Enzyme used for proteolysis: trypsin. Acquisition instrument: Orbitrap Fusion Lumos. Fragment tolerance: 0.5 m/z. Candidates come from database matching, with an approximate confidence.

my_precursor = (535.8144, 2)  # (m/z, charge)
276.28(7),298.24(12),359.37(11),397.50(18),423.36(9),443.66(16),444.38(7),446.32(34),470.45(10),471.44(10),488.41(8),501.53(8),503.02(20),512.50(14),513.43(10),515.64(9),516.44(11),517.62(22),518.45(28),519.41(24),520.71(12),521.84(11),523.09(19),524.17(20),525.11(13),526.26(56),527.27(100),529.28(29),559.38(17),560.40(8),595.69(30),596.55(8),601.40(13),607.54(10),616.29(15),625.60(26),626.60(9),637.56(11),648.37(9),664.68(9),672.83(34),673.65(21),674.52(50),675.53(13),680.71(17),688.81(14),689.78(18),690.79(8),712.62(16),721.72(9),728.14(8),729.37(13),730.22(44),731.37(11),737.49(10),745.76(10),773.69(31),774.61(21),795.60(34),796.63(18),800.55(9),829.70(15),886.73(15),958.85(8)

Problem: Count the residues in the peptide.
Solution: Peptide length = 10 residues.

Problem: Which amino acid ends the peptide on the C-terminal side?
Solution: Arginine, i.e. R.

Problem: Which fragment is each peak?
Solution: 359.37 (y3 +PSR) | 446.32 (y4 +S) | 559.38 (y5 +I) | 674.52 (y6 +D) | 773.69 (y7 +V) | 886.73 (y8 +I) | 298.24 (b3 +LAI) | 397.50 (b4 +V) | 512.50 (b5 +D) | 625.60 (b6 +I) | 712.62 (b7 +S) | 607.54 (b6-H2O) | 527.27 (precursor-H2O²⁺) | 560.40 (y5+i) | 626.60 (b6+i) | 675.53 (y6+i)

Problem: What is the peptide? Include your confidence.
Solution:
- LAIVDISPSR, 99%

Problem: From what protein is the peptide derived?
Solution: Peptidase S9 prolyl oligopeptidase catalytic domain-containing protein (SELMODRAFT_135896, D8TAZ4), residues 319 to 328 (shared; other genes: 1).

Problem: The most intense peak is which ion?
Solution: That peak, m/z 527.27, is precursor-H2O²⁺: the whole peptide after loss of water.

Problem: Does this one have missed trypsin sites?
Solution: Zero missed sites.

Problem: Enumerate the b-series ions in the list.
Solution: b3, b4, b5, b6 and b7.